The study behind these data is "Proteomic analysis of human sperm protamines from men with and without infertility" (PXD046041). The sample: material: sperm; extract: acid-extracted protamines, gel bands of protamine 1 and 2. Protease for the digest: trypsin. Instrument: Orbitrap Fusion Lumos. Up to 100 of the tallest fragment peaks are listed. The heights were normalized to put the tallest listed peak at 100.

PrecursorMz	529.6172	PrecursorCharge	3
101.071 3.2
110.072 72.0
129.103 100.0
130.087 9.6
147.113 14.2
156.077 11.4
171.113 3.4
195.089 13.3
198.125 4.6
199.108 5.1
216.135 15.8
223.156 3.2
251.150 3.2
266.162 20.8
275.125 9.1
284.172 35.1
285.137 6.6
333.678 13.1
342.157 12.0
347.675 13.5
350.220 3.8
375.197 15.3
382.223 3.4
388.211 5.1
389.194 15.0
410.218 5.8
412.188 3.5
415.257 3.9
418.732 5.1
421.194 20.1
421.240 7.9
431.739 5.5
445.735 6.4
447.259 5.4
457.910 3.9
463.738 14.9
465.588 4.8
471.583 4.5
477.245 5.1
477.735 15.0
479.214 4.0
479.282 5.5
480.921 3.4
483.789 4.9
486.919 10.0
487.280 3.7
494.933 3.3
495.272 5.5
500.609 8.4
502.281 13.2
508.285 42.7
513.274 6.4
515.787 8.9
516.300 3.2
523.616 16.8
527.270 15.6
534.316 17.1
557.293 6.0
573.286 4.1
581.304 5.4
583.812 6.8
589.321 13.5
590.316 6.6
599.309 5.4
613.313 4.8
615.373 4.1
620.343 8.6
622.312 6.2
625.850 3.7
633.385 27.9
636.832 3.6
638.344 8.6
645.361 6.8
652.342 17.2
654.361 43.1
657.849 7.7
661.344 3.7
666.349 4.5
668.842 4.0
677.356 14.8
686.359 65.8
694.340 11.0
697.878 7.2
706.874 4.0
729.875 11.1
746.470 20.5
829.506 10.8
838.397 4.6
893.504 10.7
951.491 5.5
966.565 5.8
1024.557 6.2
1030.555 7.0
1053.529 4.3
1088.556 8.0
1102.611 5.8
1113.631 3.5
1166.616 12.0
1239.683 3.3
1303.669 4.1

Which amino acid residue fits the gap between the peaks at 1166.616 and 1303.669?
Subtraction gives 137.053, which matches the residue mass of histidine (H) (137.059).

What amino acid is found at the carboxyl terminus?
It is lysine (K).

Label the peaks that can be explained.
y1 +K (147.113) | y2 +H (284.172) | y4 +IH (534.316) | y5 +V (633.385) | y6 +I (746.470) | y7 +M[Oxidation] (893.504) | y7^2 (447.259) | y8 +H (1030.555) | y8^2 (515.787) | y9^2 +F (589.321) | y10^2 +H (657.849) | y11^2 +G (686.359) | y11^3 (457.910) | y12^3 +K (500.609) | b2 +SK (216.135) | b4 +GH (410.218) | b6 +FH (694.340) | b6^2 (347.675) | b7^2 +M[Oxidation] (421.194) | b8^2 +I (477.735) | b9 +V (1053.529) | b9^2 (527.270) | b10 +I (1166.616) | b10^2 (583.812) | b11 +H (1303.669) | b11^2 (652.342) | y1-H2O (129.103) | y1-NH3 (130.087) | y2-H2O (266.162) | y7-CH4SO (829.506) | y7-CH4SO^2 (415.257) | y8-CH4SO (966.565) | y8-CH4SO^2 (483.789) | y9-CH4SO (1113.631) | y10-CH4SO^2 (625.850) | y11-CH4SO^2 (654.361) | b2-H2O (198.125) | b2-NH3 (199.108) | b7-H2O^2 (412.188) | b10-CH4SO (1102.611) | b11-CH4SO (1239.683) | a4 (382.223) | a6 (666.349) | precursor-CH4SO^3 (508.285) | precursor-H2O^3 (523.616) | GH internal (195.089) | IH-CO internal (223.156) | IH internal (251.150) | HH internal (275.125) | HF internal (285.137) | GHF internal (342.157) | VIH internal (350.220) | IHH internal (388.211) | GHFH internal (479.214) | VIHH internal (487.280) | imm(H) (110.072)

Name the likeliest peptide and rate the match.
{"SKGHFHM[Oxidation]IVIHHK": 0.99}